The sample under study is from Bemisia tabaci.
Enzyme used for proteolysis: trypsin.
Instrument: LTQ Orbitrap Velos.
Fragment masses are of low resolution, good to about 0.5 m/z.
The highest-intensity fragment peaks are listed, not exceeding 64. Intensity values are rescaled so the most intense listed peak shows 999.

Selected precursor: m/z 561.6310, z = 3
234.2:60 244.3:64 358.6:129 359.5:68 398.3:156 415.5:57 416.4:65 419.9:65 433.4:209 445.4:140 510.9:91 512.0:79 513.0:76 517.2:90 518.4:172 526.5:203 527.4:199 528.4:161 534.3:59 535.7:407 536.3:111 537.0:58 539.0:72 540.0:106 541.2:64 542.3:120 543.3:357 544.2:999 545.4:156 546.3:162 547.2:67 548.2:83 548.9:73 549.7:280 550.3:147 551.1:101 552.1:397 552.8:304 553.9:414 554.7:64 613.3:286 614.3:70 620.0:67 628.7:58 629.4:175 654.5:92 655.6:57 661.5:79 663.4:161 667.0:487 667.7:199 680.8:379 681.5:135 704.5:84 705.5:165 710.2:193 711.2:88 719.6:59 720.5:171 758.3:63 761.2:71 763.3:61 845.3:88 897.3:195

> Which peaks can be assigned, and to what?
y2 +PK	244.3
y4 +SN	445.4
y6 +AL	629.4
y7 +E	758.3
y8 +S	845.3
y10++ +PQ	535.7
b6	542.3
b7 +A	613.3
b8 +P	710.2
b9++ +Q	419.9
b13++	620.0
b14++ +S	663.4
b15++ +N	720.5
b14-H2O++	654.5
b7 M+1	614.3
b8 M+1	711.2

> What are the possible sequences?
#1 SGKPATAPQSEALSNPK (99%)

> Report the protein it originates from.
La-related protein 1 (BEMITA_LOCUS5467, A0A9P0CB05), residues 69 to 85.

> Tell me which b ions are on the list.
b6, b7, b8, b9, b13, b14 and b15.

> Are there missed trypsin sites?
No site was missed.

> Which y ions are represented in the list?
y2, y4, y6, y7, y8 and y10.